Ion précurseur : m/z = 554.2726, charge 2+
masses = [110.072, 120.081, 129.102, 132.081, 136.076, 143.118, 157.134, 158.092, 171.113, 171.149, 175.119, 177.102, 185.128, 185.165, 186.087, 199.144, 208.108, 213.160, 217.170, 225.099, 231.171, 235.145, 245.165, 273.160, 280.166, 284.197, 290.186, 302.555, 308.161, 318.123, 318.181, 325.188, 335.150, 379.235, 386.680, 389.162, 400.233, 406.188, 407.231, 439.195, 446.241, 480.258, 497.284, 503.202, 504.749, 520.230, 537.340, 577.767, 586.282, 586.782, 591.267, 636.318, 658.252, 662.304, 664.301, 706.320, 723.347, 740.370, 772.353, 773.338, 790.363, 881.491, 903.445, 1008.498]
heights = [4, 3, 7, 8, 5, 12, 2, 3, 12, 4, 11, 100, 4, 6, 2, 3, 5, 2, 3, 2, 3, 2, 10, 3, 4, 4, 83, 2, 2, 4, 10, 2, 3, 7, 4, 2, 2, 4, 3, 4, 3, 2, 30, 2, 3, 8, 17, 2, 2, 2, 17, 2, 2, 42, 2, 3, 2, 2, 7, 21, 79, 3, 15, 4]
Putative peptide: [Carbamidomethyl]-FLQAANAC[Carbamidomethyl]R
How sure: probable, 85%
Formula: C46H74N16O14S
Monoisotopic mass: 1106.5291 Da
Precursor error: +1.4 ppm
Measured neutral mass: 1106.531 Da
Order not fixed by the main ion series: none
Fragment assignments: 120.08 imm F; 158.09 y1-NH3; 175.12 y1; 177.10 a1; 186.09 int AN; 290.19 a2; 318.12 y2-NH3; 318.18 b2; 335.15 y2; 389.16 y3-NH3; 406.19 y3; 446.24 b3; 503.20 y4-NH3; 520.23 y4; 591.27 y5; 662.30 y6; 773.34 y7-NH3; 790.36 y7; 903.45 y8

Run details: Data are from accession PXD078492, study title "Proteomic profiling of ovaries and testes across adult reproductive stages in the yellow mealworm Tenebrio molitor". Sample source (organism): Tenebrio molitor. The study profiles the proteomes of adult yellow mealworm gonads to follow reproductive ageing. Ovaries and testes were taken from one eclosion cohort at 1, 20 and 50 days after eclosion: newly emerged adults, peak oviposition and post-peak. Conditions of this sample: material: ovary; time: 1 days post-eclosion. The sample was digested using trypsin. Instrument: Q Exactive HF; fragmentation: HCD.